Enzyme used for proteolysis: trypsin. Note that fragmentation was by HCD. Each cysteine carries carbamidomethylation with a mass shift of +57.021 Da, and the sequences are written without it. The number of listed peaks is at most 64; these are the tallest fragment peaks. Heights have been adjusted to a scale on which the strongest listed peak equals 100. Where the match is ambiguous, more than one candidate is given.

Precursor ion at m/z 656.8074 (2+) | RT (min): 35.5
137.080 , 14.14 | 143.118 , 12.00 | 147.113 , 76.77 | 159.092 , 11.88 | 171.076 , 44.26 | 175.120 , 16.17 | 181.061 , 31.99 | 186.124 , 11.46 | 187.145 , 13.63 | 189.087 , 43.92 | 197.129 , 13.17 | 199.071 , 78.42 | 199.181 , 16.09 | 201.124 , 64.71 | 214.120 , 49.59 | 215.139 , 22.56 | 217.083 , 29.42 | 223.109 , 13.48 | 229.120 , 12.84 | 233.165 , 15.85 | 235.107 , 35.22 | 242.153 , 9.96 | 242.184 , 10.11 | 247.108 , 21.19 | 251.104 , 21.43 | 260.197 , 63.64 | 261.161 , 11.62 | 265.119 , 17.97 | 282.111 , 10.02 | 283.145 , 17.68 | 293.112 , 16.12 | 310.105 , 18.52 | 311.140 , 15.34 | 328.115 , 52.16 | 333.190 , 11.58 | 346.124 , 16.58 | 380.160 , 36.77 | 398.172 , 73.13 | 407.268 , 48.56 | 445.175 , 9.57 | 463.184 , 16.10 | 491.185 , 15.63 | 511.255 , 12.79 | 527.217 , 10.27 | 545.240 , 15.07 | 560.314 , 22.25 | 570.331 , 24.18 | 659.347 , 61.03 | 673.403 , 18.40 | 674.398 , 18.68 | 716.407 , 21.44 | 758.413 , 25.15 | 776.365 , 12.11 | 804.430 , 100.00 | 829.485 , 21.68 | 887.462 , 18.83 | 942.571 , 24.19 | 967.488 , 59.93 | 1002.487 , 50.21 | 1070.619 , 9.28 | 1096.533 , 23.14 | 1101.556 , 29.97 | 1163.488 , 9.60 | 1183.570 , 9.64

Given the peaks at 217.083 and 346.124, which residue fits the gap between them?
The gap is 129.041, which matches glutamate (E), residue mass 129.043.

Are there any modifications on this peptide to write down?
No.

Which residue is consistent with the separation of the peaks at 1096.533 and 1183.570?
Observed difference: 87.037. Matching residue: serine (S). Residue mass: 87.032.

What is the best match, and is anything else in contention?
#1 ESEYFSYFLK [99%]

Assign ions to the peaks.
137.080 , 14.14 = unassigned | 143.118 , 12.00 = unassigned | 147.113 , 76.77 = y1 | 159.092 , 11.88 = unassigned | 171.076 , 44.26 = unassigned | 175.120 , 16.17 = unassigned | 181.061 , 31.99 = unassigned | 186.124 , 11.46 = unassigned | 187.145 , 13.63 = unassigned | 189.087 , 43.92 = a2 | 197.129 , 13.17 = unassigned | 199.071 , 78.42 = b2-18 | 199.181 , 16.09 = unassigned | 201.124 , 64.71 = unassigned | 214.120 , 49.59 = unassigned | 215.139 , 22.56 = unassigned | 217.083 , 29.42 = b2 | 223.109 , 13.48 = unassigned | 229.120 , 12.84 = unassigned | 233.165 , 15.85 = unassigned | 235.107 , 35.22 = unassigned | 242.153 , 9.96 = unassigned | 242.184 , 10.11 = unassigned | 247.108 , 21.19 = unassigned | 251.104 , 21.43 = unassigned | 260.197 , 63.64 = y2 | 261.161 , 11.62 = unassigned | 265.119 , 17.97 = unassigned | 282.111 , 10.02 = unassigned | 283.145 , 17.68 = unassigned | 293.112 , 16.12 = unassigned | 310.105 , 18.52 = unassigned | 311.140 , 15.34 = unassigned | 328.115 , 52.16 = b3-18 | 333.190 , 11.58 = unassigned | 346.124 , 16.58 = b3 | 380.160 , 36.77 = int. YFS-18 | 398.172 , 73.13 = int. YFS | 407.268 , 48.56 = y3 | 445.175 , 9.57 = unassigned | 463.184 , 16.10 = unassigned | 491.185 , 15.63 = b4-18 | 511.255 , 12.79 = int. SYFL | 527.217 , 10.27 = int. SEYF | 545.240 , 15.07 = int. FSYF | 560.314 , 22.25 = unassigned | 570.331 , 24.18 = y4 | 659.347 , 61.03 = unassigned | 673.403 , 18.40 = unassigned | 674.398 , 18.68 = unassigned | 716.407 , 21.44 = unassigned | 758.413 , 25.15 = unassigned | 776.365 , 12.11 = unassigned | 804.430 , 100.00 = y6 | 829.485 , 21.68 = unassigned | 887.462 , 18.83 = unassigned | 942.571 , 24.19 = unassigned | 967.488 , 59.93 = y7 | 1002.487 , 50.21 = unassigned | 1070.619 , 9.28 = unassigned | 1096.533 , 23.14 = y8 | 1101.556 , 29.97 = unassigned | 1163.488 , 9.60 = unassigned | 1183.570 , 9.64 = y9

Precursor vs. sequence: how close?
The error is -1.6 ppm relative to the theoretical m/z of 656.8084.